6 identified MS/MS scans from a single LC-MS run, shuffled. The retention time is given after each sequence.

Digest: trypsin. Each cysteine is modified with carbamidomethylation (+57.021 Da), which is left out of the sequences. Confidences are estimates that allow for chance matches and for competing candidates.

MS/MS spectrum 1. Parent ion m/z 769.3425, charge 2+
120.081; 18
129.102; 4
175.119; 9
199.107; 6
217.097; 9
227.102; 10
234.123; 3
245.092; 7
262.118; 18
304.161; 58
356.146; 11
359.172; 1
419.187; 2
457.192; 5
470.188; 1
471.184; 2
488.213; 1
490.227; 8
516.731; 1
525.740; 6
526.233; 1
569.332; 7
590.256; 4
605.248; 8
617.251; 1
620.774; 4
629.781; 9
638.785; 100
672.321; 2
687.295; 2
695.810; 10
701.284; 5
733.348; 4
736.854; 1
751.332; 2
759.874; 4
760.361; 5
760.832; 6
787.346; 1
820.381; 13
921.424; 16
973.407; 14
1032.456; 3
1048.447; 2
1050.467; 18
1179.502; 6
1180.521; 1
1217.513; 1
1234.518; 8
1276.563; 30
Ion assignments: immonium F at 120.08; y1+ at 175.12; internal PE-CO at 199.11; internal PE at 227.10; a2+ at 234.12; b2-NH3+ at 245.09; b2+ at 262.12; y2+ at 304.16; internal PEE at 356.15; b3+ at 359.17; y3+ at 419.19; internal PEET at 457.19; internal NPEE at 470.19; b4-NH3+ at 471.18; b4+ at 488.21; y4+ at 490.23; y9-H2O++ at 516.73; y9++ at 525.74; y10++ at 590.26; y5+ at 605.25; b5+ at 617.25; y11-H2O++ at 629.78; y11++ at 638.79; internal PEETSK at 672.32; y12-NH3++ at 687.30; y12++ at 695.81; b6-NH3+ at 701.28; y6+ at 733.35; p-NH3++ at 760.83; y7+ at 820.38; y8+ at 921.42; y9-H2O+ at 1032.46; b9+ at 1048.45; y9+ at 1050.47; y10+ at 1179.50; b11+ at 1234.52; y11+ at 1276.56
Peptide: FNPEETSKDADER
Chance of being right: 99%
Recorded at 26.4 min

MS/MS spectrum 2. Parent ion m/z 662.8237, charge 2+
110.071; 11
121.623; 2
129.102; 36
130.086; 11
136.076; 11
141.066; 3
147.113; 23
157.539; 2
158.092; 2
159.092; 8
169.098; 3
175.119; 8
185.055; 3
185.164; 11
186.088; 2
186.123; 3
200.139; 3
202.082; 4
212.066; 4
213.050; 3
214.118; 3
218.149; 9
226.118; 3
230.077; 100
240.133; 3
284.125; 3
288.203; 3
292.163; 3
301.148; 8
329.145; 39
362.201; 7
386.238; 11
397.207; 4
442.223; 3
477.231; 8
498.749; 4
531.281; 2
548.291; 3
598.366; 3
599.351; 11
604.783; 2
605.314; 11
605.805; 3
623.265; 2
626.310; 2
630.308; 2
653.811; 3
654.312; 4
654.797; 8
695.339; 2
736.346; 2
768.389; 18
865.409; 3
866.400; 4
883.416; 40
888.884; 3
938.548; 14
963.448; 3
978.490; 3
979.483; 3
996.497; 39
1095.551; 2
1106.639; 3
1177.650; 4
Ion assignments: y1-H2O+ at 129.10; y1-NH3+ at 130.09; immonium Y at 136.08; y1+ at 147.11; internal NV-CO at 186.12; a2+ at 202.08; b2-H2O+ at 212.07; b2-NH3+ at 213.05; internal NV at 214.12; b2+ at 230.08; internal YK at 292.16; a3+ at 301.15; b3+ at 329.15; y3+ at 362.20; b4+ at 442.22; y4+ at 477.23; y8++ at 498.75; y9++ at 548.29; y5+ at 605.31; p-H2O++ at 653.81; p-NH3++ at 654.31; y6+ at 768.39; y7-H2O+ at 865.41; y7-NH3+ at 866.40; y7+ at 883.42; b8+ at 963.45; y8-H2O+ at 978.49; y8-NH3+ at 979.48; y8+ at 996.50; y9+ at 1095.55
Peptide: DNVIDYKDTNK
Chance of being right: 99%
Recorded at 31.4 min

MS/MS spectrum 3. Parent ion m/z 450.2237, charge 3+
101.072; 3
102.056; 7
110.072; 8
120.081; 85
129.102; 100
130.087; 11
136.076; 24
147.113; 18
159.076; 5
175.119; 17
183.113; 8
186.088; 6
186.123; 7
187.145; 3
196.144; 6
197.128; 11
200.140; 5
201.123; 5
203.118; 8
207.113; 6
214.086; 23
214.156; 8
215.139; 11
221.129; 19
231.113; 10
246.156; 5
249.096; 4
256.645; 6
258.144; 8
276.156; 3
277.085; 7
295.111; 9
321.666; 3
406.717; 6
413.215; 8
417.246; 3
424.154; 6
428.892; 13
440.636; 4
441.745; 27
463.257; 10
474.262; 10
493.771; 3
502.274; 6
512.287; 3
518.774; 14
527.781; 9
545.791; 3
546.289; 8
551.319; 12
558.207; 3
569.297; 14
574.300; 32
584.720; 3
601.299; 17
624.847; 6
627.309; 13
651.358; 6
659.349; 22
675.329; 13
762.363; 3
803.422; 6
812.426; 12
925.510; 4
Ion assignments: immonium E at 102.06; immonium H at 110.07; immonium F at 120.08; y1-H2O+ at 129.10; y1-NH3+ at 130.09; y1+ at 147.11; y3++ at 207.11; b2-CH4SO+ at 231.11; y4++ at 256.65; y2-H2O+ at 258.14; y2+ at 276.16; b2+ at 295.11; y7++ at 406.72; y3+ at 413.22; b3+ at 424.15; p-CH4SO+++ at 428.89; y8++ at 463.26; y4+ at 512.29; y9-H2O++ at 518.77; y9++ at 527.78; y10-CH4SO++ at 569.30; y10++ at 601.30; y5+ at 627.31; y7+ at 812.43; y8+ at 925.51
Peptide: FM(ox)EIGKDVHEK
Chance of being right: 99%
Recorded at 21.2 min

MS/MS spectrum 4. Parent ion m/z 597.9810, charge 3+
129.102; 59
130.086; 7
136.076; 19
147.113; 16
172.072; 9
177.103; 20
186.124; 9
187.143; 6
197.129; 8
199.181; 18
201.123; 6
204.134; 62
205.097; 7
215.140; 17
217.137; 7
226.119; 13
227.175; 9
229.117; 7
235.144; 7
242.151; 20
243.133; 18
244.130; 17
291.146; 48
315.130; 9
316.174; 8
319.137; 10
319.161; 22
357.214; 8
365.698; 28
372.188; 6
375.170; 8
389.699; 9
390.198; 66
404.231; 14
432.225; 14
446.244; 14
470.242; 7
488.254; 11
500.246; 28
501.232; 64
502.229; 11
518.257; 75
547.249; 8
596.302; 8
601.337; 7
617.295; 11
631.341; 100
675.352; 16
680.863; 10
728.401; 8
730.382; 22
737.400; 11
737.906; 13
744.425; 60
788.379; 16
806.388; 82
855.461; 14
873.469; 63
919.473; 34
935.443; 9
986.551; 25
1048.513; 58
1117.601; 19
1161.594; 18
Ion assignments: y1-H2O+ at 129.10; y1-NH3+ at 130.09; y1+ at 147.11; b3+ at 172.07; internal GF-CO at 177.10; y2-H2O+ at 186.12; internal LL-CO at 199.18; internal ID-CO at 201.12; y2+ at 204.13; internal GF at 205.10; internal IE-CO at 215.14; internal LL at 227.18; internal ID at 229.12; internal LQ at 242.15; internal IE at 243.13; internal DK at 244.13; a4+ at 291.15; internal QAD at 315.13; y6++ at 316.17; b4+ at 319.14; y3+ at 319.16; internal IDK at 357.21; y4-H2O+ at 372.19; internal DKM at 375.17; y4+ at 390.20; a5+ at 404.23; b5+ at 432.23; internal IDKM at 488.25; y5-H2O+ at 500.25; y5-NH3+ at 501.23; y5+ at 518.26; b6+ at 547.25; y6+ at 631.34; b7+ at 675.35; y12++ at 680.86; y7+ at 744.43; b8-H2O+ at 788.38; b8+ at 806.39; y8-H2O+ at 855.46; y8+ at 873.47; b9+ at 919.47; y9+ at 986.55; b10+ at 1048.51; y10+ at 1117.60; b11+ at 1161.59
Peptide: GGGFIDKMIELLQADGK
Chance of being right: 99%
Recorded at 112.2 min

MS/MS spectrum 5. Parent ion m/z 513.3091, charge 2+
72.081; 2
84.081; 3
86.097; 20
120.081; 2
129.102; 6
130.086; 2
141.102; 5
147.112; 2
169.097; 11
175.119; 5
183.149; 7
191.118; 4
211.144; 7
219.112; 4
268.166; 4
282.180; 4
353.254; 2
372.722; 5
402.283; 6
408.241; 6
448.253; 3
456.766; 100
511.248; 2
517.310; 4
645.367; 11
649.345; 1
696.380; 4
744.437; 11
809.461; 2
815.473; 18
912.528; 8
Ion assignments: immonium V at 72.08; immonium K-NH3 at 84.08; immonium L/I at 86.10; internal PA-CO at 141.10; internal PA at 169.10; y1+ at 175.12; a2+ at 183.15; b2+ at 211.14; internal PAV at 268.17; b3+ at 282.18; y6++ at 372.72; y3+ at 402.28; y7++ at 408.24; y8-NH3++ at 448.25; y8++ at 456.77; internal PAVQD at 511.25; y4+ at 517.31; y5+ at 645.37; y6+ at 744.44; y7+ at 815.47; y8+ at 912.53
Peptide: IPAVQDKVR
Chance of being right: 99%
Recorded at 25.9 min

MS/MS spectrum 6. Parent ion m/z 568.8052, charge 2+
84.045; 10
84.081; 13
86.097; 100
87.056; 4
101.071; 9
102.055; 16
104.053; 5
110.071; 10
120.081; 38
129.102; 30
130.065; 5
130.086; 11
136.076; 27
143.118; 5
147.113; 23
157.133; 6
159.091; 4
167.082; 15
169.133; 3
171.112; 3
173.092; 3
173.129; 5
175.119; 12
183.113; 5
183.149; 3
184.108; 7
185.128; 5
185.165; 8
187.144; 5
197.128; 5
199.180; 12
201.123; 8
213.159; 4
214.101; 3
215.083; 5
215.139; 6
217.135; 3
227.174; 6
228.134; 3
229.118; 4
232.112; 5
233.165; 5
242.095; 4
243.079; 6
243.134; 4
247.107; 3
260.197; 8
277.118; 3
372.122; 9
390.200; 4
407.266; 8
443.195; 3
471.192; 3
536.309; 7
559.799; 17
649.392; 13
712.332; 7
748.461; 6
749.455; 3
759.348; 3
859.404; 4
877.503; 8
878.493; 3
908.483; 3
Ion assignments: immonium E-H2O at 84.05; immonium K-NH3 at 84.08; immonium L/I at 86.10; a1+ at 101.07; immonium E at 102.06; immonium M at 104.05; immonium F at 120.08; y1-H2O+ at 129.10; y1-NH3+ at 130.09; y1+ at 147.11; internal VL-CO at 185.17; internal EV-CO at 201.12; internal VL at 213.16; internal LE-CO at 215.14; internal EV at 229.12; a2+ at 232.11; b2-H2O+ at 242.10; b2-NH3+ at 243.08; internal LE at 243.13; y2+ at 260.20; internal EF at 277.12; b3-NH3+ at 372.12; internal LEF at 390.20; y3+ at 407.27; b4-NH3+ at 471.19; y4+ at 536.31; p-H2O++ at 559.80; y5+ at 649.39; b6-H2O+ at 712.33; y6+ at 748.46; b7-H2O+ at 859.40; y7+ at 877.50
Peptide: QMEVLEFIK
Chance of being right: 99%
Recorded at 102.1 min